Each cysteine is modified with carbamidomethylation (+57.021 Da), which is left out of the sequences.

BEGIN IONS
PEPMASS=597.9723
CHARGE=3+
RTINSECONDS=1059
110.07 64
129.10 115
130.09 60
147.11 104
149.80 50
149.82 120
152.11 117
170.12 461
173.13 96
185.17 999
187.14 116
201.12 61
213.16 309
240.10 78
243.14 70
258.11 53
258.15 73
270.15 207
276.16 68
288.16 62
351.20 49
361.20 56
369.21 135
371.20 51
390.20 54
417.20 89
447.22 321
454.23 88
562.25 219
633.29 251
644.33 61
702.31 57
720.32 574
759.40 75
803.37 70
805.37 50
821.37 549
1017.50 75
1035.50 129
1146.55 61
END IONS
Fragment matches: 147.11 = y1 +K; 276.16 = y2 +E; 390.20 = y3 +N; 447.22 = y4 +G; 562.25 = y5 +D; 633.29 = y6 +A; 720.32 = y7 +S; 821.37 = y8 +T; 1035.50 = y9 +K[hydroxyisobutyryl]; 213.16 = b2 +VI; 129.10 = y1-H2O; 130.09 = y1-NH3; 258.15 = y2-H2O; 702.31 = y7-H2O; 1017.50 = y9-H2O; 369.21 = b4-H2O; 185.17 = a2; 173.13 = int(IS-CO); 201.12 = int(IS); 240.10 = int(EQ-H2O); 243.14 = int(IE); 258.11 = int(EQ); 270.15 = int(ISS-H2O); 288.16 = int(ISS); 371.20 = int(IEQ); 417.20 = int(SSIE)
Candidate peptides:
- VISSIEQK[hydroxyisobutyryl]TSADGNEK	0.90
Modified residues: hydroxyisobutyrylation on K8 | Elemental formula: C74H126N20O31 | Precursor mass error: +2.9 ppm | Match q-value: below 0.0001 | Protein: 14-3-3 protein gamma (Ywhag, P61982) | Species: Mus musculus

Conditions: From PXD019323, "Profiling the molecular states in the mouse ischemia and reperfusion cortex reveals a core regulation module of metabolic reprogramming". Organism: Mus musculus. Cleaved with trypsin. Spectra were recorded on Q Exactive Plus using HCD fragmentation.